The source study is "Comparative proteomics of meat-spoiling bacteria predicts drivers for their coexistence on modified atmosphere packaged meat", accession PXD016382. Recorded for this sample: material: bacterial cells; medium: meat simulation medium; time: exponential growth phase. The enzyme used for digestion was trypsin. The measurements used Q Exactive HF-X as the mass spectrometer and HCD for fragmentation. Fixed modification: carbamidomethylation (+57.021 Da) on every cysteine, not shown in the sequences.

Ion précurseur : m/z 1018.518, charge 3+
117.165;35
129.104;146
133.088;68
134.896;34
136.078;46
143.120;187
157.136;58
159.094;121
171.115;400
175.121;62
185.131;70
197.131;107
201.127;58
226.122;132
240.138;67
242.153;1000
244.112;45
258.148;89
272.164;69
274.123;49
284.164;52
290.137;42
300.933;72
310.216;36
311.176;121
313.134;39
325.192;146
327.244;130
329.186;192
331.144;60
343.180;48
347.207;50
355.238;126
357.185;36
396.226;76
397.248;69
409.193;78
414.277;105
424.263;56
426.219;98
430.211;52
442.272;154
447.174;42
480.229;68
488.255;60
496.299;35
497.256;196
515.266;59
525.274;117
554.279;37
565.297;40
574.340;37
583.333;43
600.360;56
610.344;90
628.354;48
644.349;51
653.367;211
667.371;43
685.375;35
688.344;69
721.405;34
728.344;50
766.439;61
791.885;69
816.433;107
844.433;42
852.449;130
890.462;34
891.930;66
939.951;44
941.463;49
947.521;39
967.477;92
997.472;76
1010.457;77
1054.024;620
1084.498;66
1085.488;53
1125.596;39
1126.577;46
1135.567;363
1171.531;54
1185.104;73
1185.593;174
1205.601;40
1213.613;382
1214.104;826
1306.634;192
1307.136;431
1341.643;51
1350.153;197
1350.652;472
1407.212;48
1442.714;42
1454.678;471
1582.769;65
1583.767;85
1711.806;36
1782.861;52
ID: GLALSWGVYPQVAEKPSSTDDMFNLATR (confident)
Chemical formula: C136H209N35O43S
Calculated monoisotopic mass: 3052.4964 Da
Intensity explained: 74%
Cleavages seen: 19 of 27
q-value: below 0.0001
Fragment assignments: 136.078 [imm Y], 143.120 [a2], 159.094 [imm W], 171.115 [b2], 175.121 [y1], 242.153 [b3], 272.164 [internal ALS], 311.176 [internal AEK-H2O], 313.134 [internal SWG-H2O], 325.192 [internal PQV], 327.244 [a4], 329.186 [internal AEK], 331.144 [internal SWG], 343.180 [internal WGV], 347.207 [y3], 355.238 [b4], 396.226 [internal PQVA], 414.277 [a5], 424.263 [b5-H2O], 430.211 [internal SWGV], 442.272 [b5], 488.255 [internal VYPQ], 525.274 [internal PQVAE], 574.340 [y5], 600.360 [a6], 610.344 [b6-H2O], 628.354 [b6], 653.367 [internal PQVAEK], 667.371 [b7-H2O], 685.375 [b7], 721.405 [y6], 766.439 [b8-H2O], 791.885 [y14^2+], 852.449 [y7], 891.930 [y16^2+], 941.463 [y17^2+], 947.521 [b9], 967.477 [y8], 1054.024 [y19^2+], 1135.567 [y20^2+], 1185.104 [y21^2+], 1213.613 [y22^2+], 1214.104 [y22^2+ isotope], 1306.634 [y23^2+], 1307.136 [y23^2+ isotope], 1341.643 [y24-NH3^2+], 1350.153 [y24^2+], 1350.652 [y24^2+ isotope], 1454.678 [y13], 1582.769 [y14], 1583.767 [y14 isotope], 1711.806 [y15], 1782.861 [y16]